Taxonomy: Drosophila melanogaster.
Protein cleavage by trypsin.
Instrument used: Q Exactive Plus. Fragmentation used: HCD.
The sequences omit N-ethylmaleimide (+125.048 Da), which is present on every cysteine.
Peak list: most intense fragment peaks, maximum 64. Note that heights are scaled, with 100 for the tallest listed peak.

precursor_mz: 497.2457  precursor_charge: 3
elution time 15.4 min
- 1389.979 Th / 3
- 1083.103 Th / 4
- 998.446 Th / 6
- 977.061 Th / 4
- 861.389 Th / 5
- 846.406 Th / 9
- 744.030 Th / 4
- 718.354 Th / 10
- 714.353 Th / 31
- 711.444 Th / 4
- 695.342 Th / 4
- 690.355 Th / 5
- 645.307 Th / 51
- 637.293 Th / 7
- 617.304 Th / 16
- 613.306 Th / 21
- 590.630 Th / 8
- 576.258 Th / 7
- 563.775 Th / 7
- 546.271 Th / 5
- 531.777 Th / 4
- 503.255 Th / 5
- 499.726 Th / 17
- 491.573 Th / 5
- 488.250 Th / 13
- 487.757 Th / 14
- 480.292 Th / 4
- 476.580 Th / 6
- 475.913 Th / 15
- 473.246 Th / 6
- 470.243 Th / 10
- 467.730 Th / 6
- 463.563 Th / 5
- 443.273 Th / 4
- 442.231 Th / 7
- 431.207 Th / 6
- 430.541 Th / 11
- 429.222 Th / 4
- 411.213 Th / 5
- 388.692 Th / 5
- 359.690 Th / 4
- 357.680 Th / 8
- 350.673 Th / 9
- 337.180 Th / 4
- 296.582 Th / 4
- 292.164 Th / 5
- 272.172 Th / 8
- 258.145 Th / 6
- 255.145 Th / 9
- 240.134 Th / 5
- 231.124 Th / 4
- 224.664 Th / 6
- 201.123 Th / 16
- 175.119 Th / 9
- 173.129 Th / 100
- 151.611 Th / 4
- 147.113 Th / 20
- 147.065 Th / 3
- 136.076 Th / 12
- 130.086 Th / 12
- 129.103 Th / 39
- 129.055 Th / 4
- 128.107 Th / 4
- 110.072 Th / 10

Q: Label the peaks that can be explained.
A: 110.072 immonium H, 136.076 immonium Y, 173.129 a2+, 175.119 y1+, 201.123 b2+, 292.164 int. YK, 357.680 y6++, 388.692 b6++, 429.222 int. YKH, 430.541 y10+++, 463.563 y11+++, 467.730 y8-CH4SO++, 475.913 precursor-CH4SO+++, 491.573 precursor-NH3+++, 499.726 y8++, 503.255 y4+, 531.777 y9-CH4SO++, 563.775 y9++, 576.258 int. YKHM[+15.9949], 613.306 y10-CH4SO++, 617.304 y5+, 645.307 y10++, 714.353 y6+, 861.389 y7+, 998.446 y8+

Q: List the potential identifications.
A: TVYKHM[+15.9949]PNEQAR [0.99]